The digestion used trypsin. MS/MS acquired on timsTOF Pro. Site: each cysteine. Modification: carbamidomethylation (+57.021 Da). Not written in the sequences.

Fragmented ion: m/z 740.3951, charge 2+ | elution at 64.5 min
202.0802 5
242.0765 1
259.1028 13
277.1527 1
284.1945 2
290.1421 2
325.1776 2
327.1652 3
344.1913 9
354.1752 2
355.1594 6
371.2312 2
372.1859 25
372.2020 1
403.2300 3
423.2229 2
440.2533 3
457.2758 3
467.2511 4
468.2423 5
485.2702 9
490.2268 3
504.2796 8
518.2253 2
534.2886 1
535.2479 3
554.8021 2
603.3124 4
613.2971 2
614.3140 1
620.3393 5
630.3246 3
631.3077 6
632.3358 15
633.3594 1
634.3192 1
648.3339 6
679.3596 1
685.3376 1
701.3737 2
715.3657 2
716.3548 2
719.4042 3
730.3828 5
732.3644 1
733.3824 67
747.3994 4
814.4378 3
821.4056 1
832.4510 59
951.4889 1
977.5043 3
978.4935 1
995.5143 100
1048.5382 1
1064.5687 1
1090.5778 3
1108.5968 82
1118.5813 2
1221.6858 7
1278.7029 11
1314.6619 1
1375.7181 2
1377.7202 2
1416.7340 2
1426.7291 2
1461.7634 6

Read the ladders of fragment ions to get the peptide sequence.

The precursor ion (m/z 740.3951, charge 2+) has a neutral mass of 1478.776 Da.

Stepping through the y ions from the C-terminus, beginning from water plus a proton (19.018):
y2 290.1421: +271.1243 = perhaps D + R (order unknown)
y3 403.2300: +113.0879 = L/I
y4 504.2796: +101.0496 = T
y5 632.3358: +128.0562 = Q
y6 733.3824: +101.0466 = T
y7 832.4510: +99.0686 = V
y8 995.5143: +163.0633 = Y
y9 1108.5968: +113.0825 = L/I
y10 1221.6858: +113.0890 = L/I
y11 1278.7029: +57.0171 = G
MH+ minus the last y ion: 201.08 = perhaps N + S (order unknown)

b ions read from the N-terminal end; the starting point is a proton (1.007):
b2 202.0802: +201.0729 = perhaps N + S (order unknown)
b3 259.1028: +57.0226 = G
b4 372.1859: +113.0831 = L/I
b5 485.2702: +113.0843 = L/I
b6 648.3339: +163.0637 = Y
b7 747.3994: +99.0655 = V

Putting the steps together: [gap 201.0729]GLLYVTQTL[gap 271.1243]. This is not a full sequence. Mass does not tell L from I, so L stands for either.

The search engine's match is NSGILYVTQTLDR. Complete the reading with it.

NS weighs 201.075, for the gap of 201.0729.
DR weighs 271.128, for the gap of 271.1243.
Whole peptide: calculated 1478.773 Da, measured 1478.776.

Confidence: 99%
Annotation: b2 at 202.0802 | b3-NH3 at 242.0765 | b3 at 259.1028 | internal LY at 277.1527 | internal GIL at 284.1945 | y2 at 290.1421 | a4 at 344.1913 | b4-H2O at 354.1752 | b4-NH3 at 355.1594 | internal SGIL at 371.2312 | b4 at 372.1859 | y3 at 403.2300 | a5 at 457.2758 | b5-NH3 at 468.2423 | b5 at 485.2702 | y4 at 504.2796 | y9++ at 554.8021 | a6 at 620.3393 | b6-H2O at 630.3246 | b6-NH3 at 631.3077 | y5 at 632.3358 | b6 at 648.3339 | y6-H2O at 715.3657 | y6-NH3 at 716.3548 | a7 at 719.4042 | b7-NH3 at 730.3828 | y6 at 733.3824 | b7 at 747.3994 | y7-H2O at 814.4378 | y7 at 832.4510 | y8-H2O at 977.5043 | y8-NH3 at 978.4935 | y8 at 995.5143 | y9-H2O at 1090.5778 | y9 at 1108.5968 | y10 at 1221.6858 | y11 at 1278.7029